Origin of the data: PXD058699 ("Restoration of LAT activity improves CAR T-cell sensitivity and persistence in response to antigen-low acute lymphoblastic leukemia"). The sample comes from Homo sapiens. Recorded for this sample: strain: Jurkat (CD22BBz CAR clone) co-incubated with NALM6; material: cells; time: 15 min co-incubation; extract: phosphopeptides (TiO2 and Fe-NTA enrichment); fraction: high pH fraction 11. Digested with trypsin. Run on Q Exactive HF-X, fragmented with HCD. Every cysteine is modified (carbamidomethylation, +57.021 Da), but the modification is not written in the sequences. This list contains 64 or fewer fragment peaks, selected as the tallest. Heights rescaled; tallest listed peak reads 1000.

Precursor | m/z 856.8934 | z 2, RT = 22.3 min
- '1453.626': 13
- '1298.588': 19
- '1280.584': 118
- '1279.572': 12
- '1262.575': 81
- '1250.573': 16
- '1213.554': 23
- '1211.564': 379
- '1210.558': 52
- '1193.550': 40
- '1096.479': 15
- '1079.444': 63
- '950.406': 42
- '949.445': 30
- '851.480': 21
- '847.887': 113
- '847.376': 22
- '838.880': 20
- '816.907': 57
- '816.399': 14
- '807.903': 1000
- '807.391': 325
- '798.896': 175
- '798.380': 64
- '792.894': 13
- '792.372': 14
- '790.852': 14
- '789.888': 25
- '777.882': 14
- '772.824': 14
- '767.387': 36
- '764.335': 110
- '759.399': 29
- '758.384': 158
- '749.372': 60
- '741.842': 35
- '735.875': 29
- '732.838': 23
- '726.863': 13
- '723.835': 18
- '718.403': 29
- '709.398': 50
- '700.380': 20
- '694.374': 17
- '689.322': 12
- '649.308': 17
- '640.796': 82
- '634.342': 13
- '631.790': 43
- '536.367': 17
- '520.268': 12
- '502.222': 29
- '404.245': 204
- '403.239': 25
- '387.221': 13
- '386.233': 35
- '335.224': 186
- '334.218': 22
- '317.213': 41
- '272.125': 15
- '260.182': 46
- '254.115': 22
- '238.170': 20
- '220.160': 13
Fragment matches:
y2-H2O	220.160
y2	238.170
b2	260.182
y3-H2O	317.213
y3	335.224
y4-H3PO4	404.245
y4	502.222
b4	520.268
y5-H3PO4	536.367
y5	634.342
b11-H3PO4++	640.796
b5	649.308
b12-H3PO4++	689.322
b13-H3PO4++	732.838
b6	764.335
b13-H2O++	772.824
prec-H3PO4++	807.903
prec-H2O++	847.887
y8-H3PO4	851.480
y8	949.445
b8	950.406
b9	1079.444
b10-H2O	1193.550
b10	1211.564
b11-H3PO4	1280.584
Best match: R(+6)PMEEDGEEK(+4)S(ph)PSK(+4) (99%)
Chemical formula: C59[13C]6H100[2H]8N19O30PS
Calculated mass: 1711.7671 Da
Bond coverage: 9 of 13
Protein match: Interleukin enhancer-binding factor 3 (ILF3, Q12906)
Protein positions: 372-385
Measured neutral mass: 1711.772 Da